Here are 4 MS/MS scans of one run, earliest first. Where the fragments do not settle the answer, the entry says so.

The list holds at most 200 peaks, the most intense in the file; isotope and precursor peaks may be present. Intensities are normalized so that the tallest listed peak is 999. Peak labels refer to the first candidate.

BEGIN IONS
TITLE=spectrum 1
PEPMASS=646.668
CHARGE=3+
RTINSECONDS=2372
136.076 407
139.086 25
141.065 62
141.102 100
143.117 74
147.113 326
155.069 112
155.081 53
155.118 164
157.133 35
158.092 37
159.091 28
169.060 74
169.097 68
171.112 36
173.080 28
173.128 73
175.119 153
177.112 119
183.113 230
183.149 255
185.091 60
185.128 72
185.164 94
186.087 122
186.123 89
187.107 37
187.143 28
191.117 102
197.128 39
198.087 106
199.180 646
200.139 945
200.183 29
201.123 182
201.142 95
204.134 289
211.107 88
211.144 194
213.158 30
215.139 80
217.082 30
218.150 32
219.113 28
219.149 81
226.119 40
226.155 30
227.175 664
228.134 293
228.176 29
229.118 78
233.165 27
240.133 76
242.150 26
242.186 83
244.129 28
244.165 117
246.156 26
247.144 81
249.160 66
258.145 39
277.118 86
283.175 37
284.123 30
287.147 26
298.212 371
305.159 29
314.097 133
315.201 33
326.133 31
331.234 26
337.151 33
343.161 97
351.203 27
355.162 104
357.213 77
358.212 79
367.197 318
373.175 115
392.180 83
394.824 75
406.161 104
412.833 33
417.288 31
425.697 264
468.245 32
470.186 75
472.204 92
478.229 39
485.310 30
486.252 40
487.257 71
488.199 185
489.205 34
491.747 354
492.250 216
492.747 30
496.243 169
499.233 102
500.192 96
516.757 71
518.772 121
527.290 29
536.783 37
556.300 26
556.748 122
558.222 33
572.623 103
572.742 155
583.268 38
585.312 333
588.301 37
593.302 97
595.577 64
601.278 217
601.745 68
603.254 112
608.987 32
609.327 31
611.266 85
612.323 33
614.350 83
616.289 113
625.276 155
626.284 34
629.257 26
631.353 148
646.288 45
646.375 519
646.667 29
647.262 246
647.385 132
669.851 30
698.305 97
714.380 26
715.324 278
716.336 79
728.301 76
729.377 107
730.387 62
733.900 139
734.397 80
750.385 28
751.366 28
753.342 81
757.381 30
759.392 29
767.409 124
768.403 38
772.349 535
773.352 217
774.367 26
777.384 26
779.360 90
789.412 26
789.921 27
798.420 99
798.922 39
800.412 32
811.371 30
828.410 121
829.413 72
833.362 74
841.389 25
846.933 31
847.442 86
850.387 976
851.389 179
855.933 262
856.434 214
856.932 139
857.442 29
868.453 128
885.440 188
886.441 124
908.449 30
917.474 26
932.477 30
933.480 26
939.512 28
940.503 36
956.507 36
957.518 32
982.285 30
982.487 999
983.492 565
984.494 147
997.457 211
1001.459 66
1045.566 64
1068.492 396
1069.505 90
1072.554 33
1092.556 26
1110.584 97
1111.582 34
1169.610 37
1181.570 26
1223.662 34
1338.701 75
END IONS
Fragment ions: -
Shortlist: none found

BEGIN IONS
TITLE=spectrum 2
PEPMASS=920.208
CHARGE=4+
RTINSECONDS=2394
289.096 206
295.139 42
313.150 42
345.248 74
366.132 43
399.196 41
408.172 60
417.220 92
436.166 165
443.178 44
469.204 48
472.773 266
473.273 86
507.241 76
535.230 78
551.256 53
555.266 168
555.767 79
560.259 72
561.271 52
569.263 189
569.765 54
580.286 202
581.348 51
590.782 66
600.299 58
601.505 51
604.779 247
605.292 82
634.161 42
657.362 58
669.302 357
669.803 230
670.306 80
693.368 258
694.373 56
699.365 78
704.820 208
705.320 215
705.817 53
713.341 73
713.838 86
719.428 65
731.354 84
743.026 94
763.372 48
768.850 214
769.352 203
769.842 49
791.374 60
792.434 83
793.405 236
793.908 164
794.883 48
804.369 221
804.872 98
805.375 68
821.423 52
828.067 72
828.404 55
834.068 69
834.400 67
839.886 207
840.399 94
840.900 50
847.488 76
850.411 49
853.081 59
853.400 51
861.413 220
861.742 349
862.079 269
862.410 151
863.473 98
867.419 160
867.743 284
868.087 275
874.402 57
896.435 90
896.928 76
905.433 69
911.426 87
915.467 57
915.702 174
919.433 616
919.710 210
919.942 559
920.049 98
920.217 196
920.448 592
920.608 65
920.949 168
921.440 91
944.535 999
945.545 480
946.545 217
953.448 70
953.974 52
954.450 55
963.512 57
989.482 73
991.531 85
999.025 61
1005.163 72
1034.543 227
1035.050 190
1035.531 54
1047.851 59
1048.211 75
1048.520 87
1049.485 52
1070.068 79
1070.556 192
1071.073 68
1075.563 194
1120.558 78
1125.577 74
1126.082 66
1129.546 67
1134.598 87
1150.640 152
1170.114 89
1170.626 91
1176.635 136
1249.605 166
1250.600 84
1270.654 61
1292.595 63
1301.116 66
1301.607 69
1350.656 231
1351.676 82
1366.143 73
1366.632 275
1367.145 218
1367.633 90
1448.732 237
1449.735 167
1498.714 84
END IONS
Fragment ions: 289.10: b_3 | 313.15: int. PGAS | 345.25: y_3 | 408.17: a_4 | 436.17: b_4 | 472.77: y_10^2 | 473.27: y_10^2 iso1 | 507.24: a_5 | 535.23: b_5 | 560.26: b_16^3 | 569.26: b_10^2 | 569.77: b_10^2 iso1 | 604.78: b_11^2 | 669.30: b_12^2 | 669.80: b_12^2 iso1 | 670.31: b_12^2 iso2 | 704.82: b_13^2 | 705.32: b_13^2 iso1 | 705.82: b_13^2 iso2 | 719.43: y_7 | 743.03: b_21^3 | 768.85: b_14^2 | 769.35: b_14^2 iso1 | 793.41: y_16^2 | 793.91: y_16^2 iso1 | 804.37: b_15^2 | 804.87: b_15^2 iso1 | 805.38: b_15^2 iso2 | 839.89: b_16^2 | 847.49: y_9 | 867.42: b_25^3 | 896.44: b_17^2 | 896.93: b_17^2 iso1 | 944.54: y_10 | 945.55: y_10 iso1 | 946.55: y_10 iso2 | 953.45: b_18^2 | 999.03: y_20^2 | 1034.54: y_21^2 | 1035.05: y_21^2 iso1 | 1070.07: y_22^2 | 1125.58: y_23-NH3^2 | 1126.08: y_23-NH3^2 iso1 | 1176.64: y_12 | 1366.14: b_26^2 | 1448.73: y_15 | 1449.74: y_15 iso1
Shortlist:
- GC[Carbamidomethyl]AFVKYSSHAEAQAAINALHGSQTMPGASSSLVVK isolated at M+3 (98%)
Modified residues: carbamidomethylation on C2 | Cleavages seen: 20 of 35 | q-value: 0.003 | Order not shown by the fragments: G1-A3, K6-H10, A19-L20, G22-Q24, G28-A29, S30-L33, V34-K36

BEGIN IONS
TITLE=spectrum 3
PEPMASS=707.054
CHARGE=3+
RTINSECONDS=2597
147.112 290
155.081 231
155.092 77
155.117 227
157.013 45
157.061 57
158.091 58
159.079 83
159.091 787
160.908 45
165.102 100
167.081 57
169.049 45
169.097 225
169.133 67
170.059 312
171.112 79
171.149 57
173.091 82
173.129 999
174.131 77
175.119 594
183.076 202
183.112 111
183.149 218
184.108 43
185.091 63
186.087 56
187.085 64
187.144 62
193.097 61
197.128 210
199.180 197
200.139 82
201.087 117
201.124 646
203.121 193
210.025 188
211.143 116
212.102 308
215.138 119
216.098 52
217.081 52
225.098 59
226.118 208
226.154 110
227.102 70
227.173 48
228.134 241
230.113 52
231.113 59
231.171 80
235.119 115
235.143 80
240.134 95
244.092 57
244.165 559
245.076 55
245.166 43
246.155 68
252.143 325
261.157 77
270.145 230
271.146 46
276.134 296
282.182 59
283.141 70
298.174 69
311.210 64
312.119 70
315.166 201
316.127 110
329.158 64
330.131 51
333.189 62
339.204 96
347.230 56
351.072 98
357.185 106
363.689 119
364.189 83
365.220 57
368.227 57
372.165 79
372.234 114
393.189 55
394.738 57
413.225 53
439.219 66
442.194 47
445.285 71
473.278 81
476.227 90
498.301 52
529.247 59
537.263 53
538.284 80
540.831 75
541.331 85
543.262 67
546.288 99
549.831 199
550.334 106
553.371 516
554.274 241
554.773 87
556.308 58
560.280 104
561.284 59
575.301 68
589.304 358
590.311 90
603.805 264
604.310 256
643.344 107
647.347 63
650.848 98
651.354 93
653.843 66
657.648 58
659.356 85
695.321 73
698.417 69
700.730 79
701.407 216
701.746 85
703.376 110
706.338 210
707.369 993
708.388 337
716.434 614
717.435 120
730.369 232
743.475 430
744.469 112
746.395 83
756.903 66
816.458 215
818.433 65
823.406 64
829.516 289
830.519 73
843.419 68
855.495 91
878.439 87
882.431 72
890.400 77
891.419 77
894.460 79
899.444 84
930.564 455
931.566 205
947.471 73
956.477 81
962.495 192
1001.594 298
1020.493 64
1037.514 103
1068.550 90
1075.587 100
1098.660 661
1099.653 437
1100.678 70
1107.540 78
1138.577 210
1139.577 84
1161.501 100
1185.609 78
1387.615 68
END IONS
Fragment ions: -
Shortlist: no peptide assigned

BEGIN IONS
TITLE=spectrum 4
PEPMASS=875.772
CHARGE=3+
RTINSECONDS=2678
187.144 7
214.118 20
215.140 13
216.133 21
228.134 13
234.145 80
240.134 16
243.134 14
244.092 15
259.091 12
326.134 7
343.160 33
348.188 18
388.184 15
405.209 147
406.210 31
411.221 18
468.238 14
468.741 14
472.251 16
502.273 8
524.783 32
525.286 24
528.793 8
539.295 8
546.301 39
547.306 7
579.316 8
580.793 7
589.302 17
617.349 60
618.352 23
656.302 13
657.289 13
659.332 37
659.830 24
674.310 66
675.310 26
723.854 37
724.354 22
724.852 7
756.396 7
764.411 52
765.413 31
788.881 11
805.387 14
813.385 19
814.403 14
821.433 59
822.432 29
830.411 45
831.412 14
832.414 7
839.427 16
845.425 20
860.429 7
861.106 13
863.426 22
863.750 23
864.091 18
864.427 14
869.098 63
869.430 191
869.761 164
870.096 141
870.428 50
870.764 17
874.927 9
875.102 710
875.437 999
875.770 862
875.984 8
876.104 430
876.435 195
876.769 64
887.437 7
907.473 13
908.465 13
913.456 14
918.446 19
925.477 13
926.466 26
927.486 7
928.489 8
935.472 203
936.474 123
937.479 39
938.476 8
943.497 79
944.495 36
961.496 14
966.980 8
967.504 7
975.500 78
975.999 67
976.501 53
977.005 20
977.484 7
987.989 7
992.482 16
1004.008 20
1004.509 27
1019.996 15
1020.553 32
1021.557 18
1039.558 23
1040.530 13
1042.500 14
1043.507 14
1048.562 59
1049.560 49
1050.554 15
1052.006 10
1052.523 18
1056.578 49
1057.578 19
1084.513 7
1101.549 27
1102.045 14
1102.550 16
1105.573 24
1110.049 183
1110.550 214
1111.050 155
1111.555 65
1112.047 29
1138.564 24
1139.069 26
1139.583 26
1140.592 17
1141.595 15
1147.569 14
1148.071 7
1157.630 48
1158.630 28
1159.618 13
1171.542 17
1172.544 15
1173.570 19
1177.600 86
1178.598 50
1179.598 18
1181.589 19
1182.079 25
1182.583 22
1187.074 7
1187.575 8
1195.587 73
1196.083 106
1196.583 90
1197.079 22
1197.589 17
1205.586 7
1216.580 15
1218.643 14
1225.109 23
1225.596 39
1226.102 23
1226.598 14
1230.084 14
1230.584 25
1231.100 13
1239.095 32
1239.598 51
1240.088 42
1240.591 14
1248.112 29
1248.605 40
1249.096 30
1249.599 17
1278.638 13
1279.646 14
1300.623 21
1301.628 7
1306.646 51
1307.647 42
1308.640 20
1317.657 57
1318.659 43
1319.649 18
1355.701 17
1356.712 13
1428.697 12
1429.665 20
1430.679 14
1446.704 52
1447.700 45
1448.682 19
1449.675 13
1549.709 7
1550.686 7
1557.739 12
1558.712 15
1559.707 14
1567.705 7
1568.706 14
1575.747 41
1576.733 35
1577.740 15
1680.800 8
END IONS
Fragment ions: 187.14: int. TI-CO | 215.14: int. TI | 216.13: y_2-H2O | 228.13: int. NI | 234.15: y_2 | 243.13: int. IE | 259.09: int. EE | 348.19: y_3 | 388.18: y_4-NH3 | 405.21: y_4 | 406.21: y_4 iso1 | 411.22: b_7^2 | 468.24: b_8^2 | 468.74: b_8^2 iso1 | 472.25: y_9^2 | 524.78: b_9^2 | 525.29: b_9^2 iso1 | 528.79: y_10^2 | 546.30: b_4 | 547.31: b_4 iso1 | 579.32: y_11^2 | 580.79: b_10-NH3^2 | 589.30: b_10^2 | 656.30: y_7-H2O | 657.29: y_7-NH3 | 659.33: y_12^2 | 659.83: y_12^2 iso1 | 674.31: y_7 | 675.31: y_7 iso1 | 723.85: y_13^2 | 724.35: y_13^2 iso1 | 724.85: y_13^2 iso2 | 764.41: b_6 | 765.41: b_6 iso1 | 813.39: y_8-NH3 | 821.43: b_7 | 822.43: b_7 iso1 | 830.41: y_8 | 831.41: y_8 iso1 | 832.41: y_8 iso2 | 869.10: precursor-H2O^3 | 869.43: precursor-NH3^3 | 869.76: precursor-NH3^3 iso1 | 870.10: precursor-NH3^3 iso2 | 870.43: precursor-NH3^3 iso3 | 875.10: precursor^3 | 875.44: precursor^3 iso1 | 875.77: precursor^3 iso2 | 876.10: precursor^3 iso3 | 907.47: a_8 | 918.45: b_8-NH3 | 925.48: y_9-H2O | 926.47: y_9-NH3 | 935.47: b_8 | 936.47: b_8 iso1 | 937.48: b_8 iso2 | 938.48: b_8 iso3 | 943.50: y_9 | 944.50: y_9 iso1 | 966.98: b_16-NH3^2 | 975.50: b_16^2 | 976.00: b_16^2 iso1 | 976.50: b_16^2 iso2 | 977.01: b_16^2 iso3 | 1004.01: b_17^2 | 1004.51: b_17^2 iso1 | 1039.56: y_10-NH3 | 1048.56: b_9 | 1049.56: b_9 iso1 | 1050.55: b_9 iso2 | 1052.52: b_18^2 | 1056.58: y_10 | 1057.58: y_10 iso1 | 1101.55: b_19-NH3^2 | 1102.05: b_19-NH3^2 iso1 | 1102.55: b_19-NH3^2 iso2 | 1110.05: b_19^2 | 1110.55: b_19^2 iso1 | 1111.05: b_19^2 iso2 | 1111.56: b_19^2 iso3 | 1138.56: b_20^2 | 1139.07: b_20^2 iso1 | 1157.63: y_11 | 1158.63: y_11 iso1 | 1177.60: b_10 | 1178.60: b_10 iso1 | 1179.60: b_10 iso2 | 1187.07: b_21-NH3^2 | 1187.58: b_21-NH3^2 iso1 | 1195.59: b_21^2 | 1196.08: b_21^2 iso1 | 1196.58: b_21^2 iso2 | 1197.08: b_21^2 iso3 | 1225.11: y_22-H2O^2 | 1225.60: y_22-NH3^2 | 1226.10: y_22-NH3^2 iso1 | 1226.60: y_22-NH3^2 iso2 | 1230.08: b_22-H2O^2 | 1230.58: b_22-NH3^2 | 1239.10: b_22^2 | 1239.60: b_22^2 iso1 | 1300.62: y_12-NH3 | 1301.63: y_12-NH3 iso1 | 1306.65: b_11 | 1307.65: b_11 iso1 | 1308.64: b_11 iso2 | 1317.66: y_12 | 1318.66: y_12 iso1 | 1428.70: y_13-H2O | 1429.67: y_13-NH3 | 1430.68: y_13-NH3 iso1 | 1446.70: y_13 | 1447.70: y_13 iso1 | 1549.71: b_13-H2O | 1550.69: b_13-NH3 | 1557.74: y_14-H2O | 1558.71: y_14-NH3 | 1559.71: y_14-NH3 iso1 | 1567.71: b_13 | 1568.71: b_13 iso1 | 1575.75: y_14 | 1680.80: b_14
Shortlist:
- RLFEAFGNIEEC[Carbamidomethyl]TILRGPDGNSK isolated at M+2 (99%)
Modified residues: carbamidomethylation on C12 | Cleavages seen: 18 of 22 | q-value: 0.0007 | Order not shown by the fragments: R1-E4, A5-F6

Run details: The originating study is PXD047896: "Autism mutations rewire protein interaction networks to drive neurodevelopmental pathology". Sample: Homo sapiens. Sample details: method: Orbitrap Fusion Lumos, label-free. The protease here was trypsin. Tandem mass spectra were obtained by HCD.